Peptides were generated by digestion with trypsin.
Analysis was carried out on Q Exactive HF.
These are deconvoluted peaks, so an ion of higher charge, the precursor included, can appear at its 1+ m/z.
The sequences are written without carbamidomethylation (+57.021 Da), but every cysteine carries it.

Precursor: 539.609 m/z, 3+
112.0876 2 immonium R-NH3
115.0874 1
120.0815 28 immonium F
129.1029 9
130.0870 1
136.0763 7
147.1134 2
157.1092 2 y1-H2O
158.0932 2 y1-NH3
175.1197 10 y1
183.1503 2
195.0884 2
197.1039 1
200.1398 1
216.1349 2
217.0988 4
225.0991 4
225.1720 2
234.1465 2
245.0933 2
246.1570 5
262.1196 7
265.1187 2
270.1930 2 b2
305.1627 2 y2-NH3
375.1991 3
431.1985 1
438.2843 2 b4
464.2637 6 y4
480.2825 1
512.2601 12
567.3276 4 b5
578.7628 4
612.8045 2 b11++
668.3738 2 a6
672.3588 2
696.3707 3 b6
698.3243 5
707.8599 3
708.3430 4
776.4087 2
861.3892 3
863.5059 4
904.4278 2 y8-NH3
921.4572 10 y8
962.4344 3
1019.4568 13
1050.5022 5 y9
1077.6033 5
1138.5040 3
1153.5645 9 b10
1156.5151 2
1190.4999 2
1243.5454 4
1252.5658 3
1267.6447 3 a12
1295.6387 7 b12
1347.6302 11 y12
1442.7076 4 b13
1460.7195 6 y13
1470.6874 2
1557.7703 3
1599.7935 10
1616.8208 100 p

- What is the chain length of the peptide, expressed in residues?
  The peptide is 14 residues long.

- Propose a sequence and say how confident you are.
  RLPAEEGREDAAFR
Reliability: 99%
Could also be: none

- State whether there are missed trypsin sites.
  Missed cleavages: 2; C-terminal to R1 and R8.

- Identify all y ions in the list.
  y1, y4, y8, y9, y12 and y13.